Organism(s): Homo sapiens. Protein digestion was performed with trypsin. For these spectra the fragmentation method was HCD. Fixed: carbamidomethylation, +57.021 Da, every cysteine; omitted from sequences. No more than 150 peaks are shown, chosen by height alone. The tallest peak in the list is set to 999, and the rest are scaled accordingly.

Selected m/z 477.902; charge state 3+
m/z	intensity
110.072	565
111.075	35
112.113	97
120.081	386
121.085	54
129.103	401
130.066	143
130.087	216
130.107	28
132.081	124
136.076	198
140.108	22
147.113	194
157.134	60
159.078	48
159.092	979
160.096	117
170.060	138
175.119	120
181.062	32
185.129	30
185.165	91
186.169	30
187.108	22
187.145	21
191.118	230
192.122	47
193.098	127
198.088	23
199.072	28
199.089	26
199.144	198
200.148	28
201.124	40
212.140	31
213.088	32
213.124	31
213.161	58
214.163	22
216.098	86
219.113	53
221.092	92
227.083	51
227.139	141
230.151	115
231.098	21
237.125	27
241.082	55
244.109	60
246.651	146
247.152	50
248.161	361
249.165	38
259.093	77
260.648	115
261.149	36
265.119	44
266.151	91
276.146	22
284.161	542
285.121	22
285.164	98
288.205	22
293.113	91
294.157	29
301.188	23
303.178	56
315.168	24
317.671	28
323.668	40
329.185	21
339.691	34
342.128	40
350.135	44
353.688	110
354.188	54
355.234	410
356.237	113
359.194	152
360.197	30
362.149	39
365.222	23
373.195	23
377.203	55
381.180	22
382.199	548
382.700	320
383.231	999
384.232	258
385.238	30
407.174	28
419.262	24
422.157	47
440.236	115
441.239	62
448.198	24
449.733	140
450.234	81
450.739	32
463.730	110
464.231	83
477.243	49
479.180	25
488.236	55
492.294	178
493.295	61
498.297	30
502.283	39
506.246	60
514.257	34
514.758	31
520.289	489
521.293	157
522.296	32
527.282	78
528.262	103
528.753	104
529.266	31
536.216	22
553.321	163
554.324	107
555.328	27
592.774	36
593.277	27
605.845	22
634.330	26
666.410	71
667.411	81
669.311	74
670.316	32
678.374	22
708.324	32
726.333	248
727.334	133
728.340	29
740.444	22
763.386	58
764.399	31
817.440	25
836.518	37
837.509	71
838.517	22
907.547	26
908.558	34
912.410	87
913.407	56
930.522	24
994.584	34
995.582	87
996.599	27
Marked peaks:
| m/z | ion |
|---|---|
| 110.072 | Imm-H |
| 111.075 | Imm-H isotope |
| 129.103 | y1-H2O |
| 130.087 | y1-NH3 |
| 130.107 | y1-H2O isotope |
| 136.076 | Imm-Y |
| 147.113 | y1 |
| 159.092 | Imm-W |
| 160.096 | Imm-W isotope |
| 193.098 | int(GY-CO) |
| 199.144 | a2 |
| 200.148 | a2 isotope |
| 213.088 | int(ET-H2O) |
| 221.092 | int(GY) |
| 227.139 | b2 |
| 230.151 | y2-H2O |
| 231.098 | int(ET) |
| 241.082 | int(EE-H2O) |
| 244.109 | int(WG) |
| 248.161 | y2 |
| 249.165 | y2 isotope |
| 259.093 | int(EE) |
| 260.648 | b5++ |
| 261.149 | b5++ isotope |
| 265.119 | int(YE-CO) |
| 266.151 | b3-H2O |
| 284.161 | b3 |
| 285.164 | b3 isotope |
| 293.113 | int(YE) |
| 294.157 | int(GVH) |
| 350.135 | int(GYE) |
| 353.688 | b6++ |
| 354.188 | b6++ isotope |
| 355.234 | a4 |
| 356.237 | a4 isotope |
| 359.194 | y3-H2O |
| 360.197 | y3-H2O isotope |
| 365.222 | b4-H2O |
| 373.195 | b7-H2O++ |
| 377.203 | y3 |
| 382.199 | b7++ |
| 382.700 | b7++ isotope |
| 383.231 | b4 |
| 384.232 | b4 isotope |
| 385.238 | b4 2nd isotope |
| 407.174 | int(WGY) |
| 422.157 | int(YEE) |
| 448.198 | y7-NH3++ |
| 463.730 | b8++ |
| 464.231 | b8++ isotope |
| 479.180 | int(GYEE) |
| 488.236 | y4-H2O |
| 492.294 | a5 |
| 493.295 | a5 isotope |
| 502.283 | b5-H2O |
| 506.246 | y4 |
| 520.289 | b5 |
| 521.293 | b5 isotope |
| 522.296 | b5 2nd isotope |
| 536.216 | int(WGYE) |
| 592.774 | b10++ |
| 593.277 | b10++ isotope |
| 669.311 | y5 |
| 670.316 | y5 isotope |
| 708.324 | y6-H2O |
| 726.333 | y6 |
| 727.334 | y6 isotope |
| 728.340 | y6 2nd isotope |
| 763.386 | b7 |
| 912.410 | y7 |
| 913.407 | y7 isotope |
Best match: (ac)-IAGVHWGYEETK
Match confidence: very high, 99%
PTMs: acetylation on the N-terminus; Elemental formula: C66H94N16O20; Monoisotopic mass: 1430.6830 Da; Cleavages seen: 10 of 11; Residues the ladder does not order: I1-A2